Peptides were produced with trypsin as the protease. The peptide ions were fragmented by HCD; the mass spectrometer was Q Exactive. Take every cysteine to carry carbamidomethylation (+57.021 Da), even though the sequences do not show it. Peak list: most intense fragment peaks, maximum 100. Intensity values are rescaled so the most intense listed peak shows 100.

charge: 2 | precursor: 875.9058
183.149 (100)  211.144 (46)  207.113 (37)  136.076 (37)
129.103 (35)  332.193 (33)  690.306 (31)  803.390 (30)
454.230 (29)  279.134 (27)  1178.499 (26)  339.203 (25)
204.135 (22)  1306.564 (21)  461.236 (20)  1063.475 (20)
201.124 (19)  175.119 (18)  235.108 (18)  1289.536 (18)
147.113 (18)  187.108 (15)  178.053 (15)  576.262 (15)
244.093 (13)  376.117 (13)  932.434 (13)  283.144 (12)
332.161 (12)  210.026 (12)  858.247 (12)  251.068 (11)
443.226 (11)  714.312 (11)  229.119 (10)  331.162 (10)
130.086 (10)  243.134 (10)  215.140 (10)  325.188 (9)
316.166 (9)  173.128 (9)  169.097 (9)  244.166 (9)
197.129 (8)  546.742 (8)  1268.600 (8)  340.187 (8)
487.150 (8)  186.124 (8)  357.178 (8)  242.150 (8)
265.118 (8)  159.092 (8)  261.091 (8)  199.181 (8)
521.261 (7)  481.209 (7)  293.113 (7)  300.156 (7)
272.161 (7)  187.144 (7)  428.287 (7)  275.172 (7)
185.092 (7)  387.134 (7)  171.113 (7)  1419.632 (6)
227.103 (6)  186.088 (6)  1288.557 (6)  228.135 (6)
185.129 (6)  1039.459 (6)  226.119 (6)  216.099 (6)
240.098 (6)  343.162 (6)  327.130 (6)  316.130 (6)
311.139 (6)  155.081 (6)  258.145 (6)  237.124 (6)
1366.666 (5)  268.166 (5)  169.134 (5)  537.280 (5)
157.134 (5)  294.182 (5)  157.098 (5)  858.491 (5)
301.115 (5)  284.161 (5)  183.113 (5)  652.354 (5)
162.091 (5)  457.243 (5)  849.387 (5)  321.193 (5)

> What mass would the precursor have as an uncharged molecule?
1749.797 Da, from (m/z − 1.00728) × 2.

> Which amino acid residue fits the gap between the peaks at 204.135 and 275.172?
The observed gap, 71.037, agrees with the residue mass of alanine (A), 71.037.

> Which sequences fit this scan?
1. SFPIQDMEINDEGAGK, 99%

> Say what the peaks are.
207.113 → a2
129.103 → y1-H2O
332.193 → y4
690.306 → y7
803.390 → y8
454.230 → int(PIQD)
1178.499 → y11
339.203 → int(PIQ)
204.135 → y2
1306.564 → y12
461.236 → y5
1063.475 → y10
235.108 → b2
1289.536 → y12-NH3
147.113 → y1
187.108 → y2-NH3
576.262 → y6
376.117 → int(DME)
932.434 → y9
332.161 → b3
443.226 → y5-H2O
714.312 → int(PIQDME)
130.086 → y1-NH3
186.124 → y2-H2O
357.178 → int(IQD)
275.172 → y3
186.088 → int(GAG)
1288.557 → y12-H2O
343.162 → int(IND)
258.145 → y3-NH3

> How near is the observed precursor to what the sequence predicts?
m/z (calc) = 875.9013; error = +5.2 ppm.

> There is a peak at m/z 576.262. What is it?
m/z 576.262 represents y6, namely the last 6 residues (DEGAGK), charge 1+.